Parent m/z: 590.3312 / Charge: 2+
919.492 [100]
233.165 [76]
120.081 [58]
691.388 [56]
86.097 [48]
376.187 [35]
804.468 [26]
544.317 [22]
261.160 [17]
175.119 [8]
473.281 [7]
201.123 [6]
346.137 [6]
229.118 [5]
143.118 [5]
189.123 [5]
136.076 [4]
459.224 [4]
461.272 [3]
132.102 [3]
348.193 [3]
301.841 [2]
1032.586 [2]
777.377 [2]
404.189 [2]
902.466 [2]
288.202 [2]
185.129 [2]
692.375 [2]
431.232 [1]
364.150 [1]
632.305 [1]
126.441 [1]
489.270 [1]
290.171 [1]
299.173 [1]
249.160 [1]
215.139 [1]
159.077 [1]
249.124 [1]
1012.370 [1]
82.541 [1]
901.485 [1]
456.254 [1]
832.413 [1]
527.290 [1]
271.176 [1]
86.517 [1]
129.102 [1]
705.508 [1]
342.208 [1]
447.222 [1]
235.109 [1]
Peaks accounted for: y1 at 175.119 | y2 at 288.202 | y4 at 473.281 | y5 at 544.317 | y6 at 691.388 | y7 at 804.468 | y8 at 919.492 | y9 at 1032.586 | b2 at 261.160 | b3 at 376.187 | b4 at 489.270 | y2-NH3 at 271.176 | y3-NH3 at 342.208 | y4-NH3 at 456.254 | y5-NH3 at 527.290 | y8-H2O at 901.485 | y8-NH3 at 902.466 | a2 at 233.165 | a3 at 348.193 | a4 at 461.272 | internal-AI at 185.129 | internal-ID-CO at 201.123 | internal-ID at 229.118 | internal-NAI at 299.173 | internal-FANA at 404.189 | internal-DIFA at 447.222 | imm L/I at 86.097 | imm F at 120.081
Hits: {"FIDIFANAIR": "high, 99%"}
Precursor error: +2.6 ppm
Explained intensity: 91%
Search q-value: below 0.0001
Source protein: Non-repetitive nucleoporin (SMACR_01145, A0A8S8ZP08)
Protein positions: 609-618
Order not fixed by the main ion series: N7-A8

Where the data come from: organism=Sordaria macrospora. Experimental condition: strain: R19027 (wild type); genotype: wild type; genome: PRJNA391581; material: mycelium; time: 7 days; medium: BMM liquid medium; method: trypsin digestion, pH 8. The digesting enzyme was trypsin.